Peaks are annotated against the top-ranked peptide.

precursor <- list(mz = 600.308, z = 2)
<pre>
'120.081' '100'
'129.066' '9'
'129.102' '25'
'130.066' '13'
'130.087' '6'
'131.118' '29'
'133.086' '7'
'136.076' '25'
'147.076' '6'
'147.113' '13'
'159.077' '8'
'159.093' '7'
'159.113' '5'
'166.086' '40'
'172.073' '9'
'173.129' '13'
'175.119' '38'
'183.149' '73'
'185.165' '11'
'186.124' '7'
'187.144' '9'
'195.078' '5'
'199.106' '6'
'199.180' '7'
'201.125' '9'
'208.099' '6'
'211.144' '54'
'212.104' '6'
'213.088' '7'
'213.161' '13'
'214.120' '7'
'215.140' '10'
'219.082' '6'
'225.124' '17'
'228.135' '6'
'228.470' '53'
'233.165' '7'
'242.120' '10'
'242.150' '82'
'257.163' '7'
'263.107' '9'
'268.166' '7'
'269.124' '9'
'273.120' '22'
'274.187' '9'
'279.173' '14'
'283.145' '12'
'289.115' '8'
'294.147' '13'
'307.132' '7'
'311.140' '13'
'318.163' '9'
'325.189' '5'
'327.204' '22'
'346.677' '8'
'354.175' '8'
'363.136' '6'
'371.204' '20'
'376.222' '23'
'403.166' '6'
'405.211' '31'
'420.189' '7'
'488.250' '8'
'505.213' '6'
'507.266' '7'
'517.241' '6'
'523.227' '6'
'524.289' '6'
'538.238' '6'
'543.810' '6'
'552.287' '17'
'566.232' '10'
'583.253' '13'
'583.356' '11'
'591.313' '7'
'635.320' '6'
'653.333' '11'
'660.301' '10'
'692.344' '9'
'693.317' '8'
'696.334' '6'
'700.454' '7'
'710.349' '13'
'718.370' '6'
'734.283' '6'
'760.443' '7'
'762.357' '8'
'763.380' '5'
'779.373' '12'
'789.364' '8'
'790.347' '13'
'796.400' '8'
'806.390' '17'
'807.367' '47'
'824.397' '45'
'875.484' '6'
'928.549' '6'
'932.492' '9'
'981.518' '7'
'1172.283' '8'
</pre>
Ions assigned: 120.081: F immonium; 136.076: Y immonium; 166.086: y1; 225.124: b2-NH3; 242.150: b2; 269.124: internal-GNP; 273.120: internal-TGN; 279.173: y2; 325.189: internal-NPL; 376.222: y3; 405.211: b3; 420.189: internal-FTGN; 524.289: a4; 552.287: b4; 591.313: precursor-H2O^2+; 635.320: b5-H2O; 653.333: b5; 692.344: b6-H2O; 693.317: b6-NH3; 710.349: b6; 796.400: a7; 806.390: b7-H2O; 807.367: b7-NH3; 824.397: b7
Possible sequences:
1) LQYFTGNPLF (prob. 99%)
PTMs: none
Calculated monoisotopic mass: 1198.6023 Da
Matched intensity: 40%
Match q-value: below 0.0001
Protein match: Homeobox protein Hox-D11 (HOXD11, P31277)
Taxon: Homo sapiens

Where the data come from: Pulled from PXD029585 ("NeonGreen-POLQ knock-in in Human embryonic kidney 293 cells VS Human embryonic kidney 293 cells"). The specimen is from Homo sapiens. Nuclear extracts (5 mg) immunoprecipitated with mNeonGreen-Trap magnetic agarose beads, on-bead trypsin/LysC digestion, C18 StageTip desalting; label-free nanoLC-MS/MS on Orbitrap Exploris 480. Experimental condition: strain: HEK-293T; material: nuclear extract; extract: mNeonGreen-Trap immunoprecipitation. Protein digestion was performed with trypsin. Peptides were fragmented with HCD and the spectra were recorded on Orbitrap Exploris 480.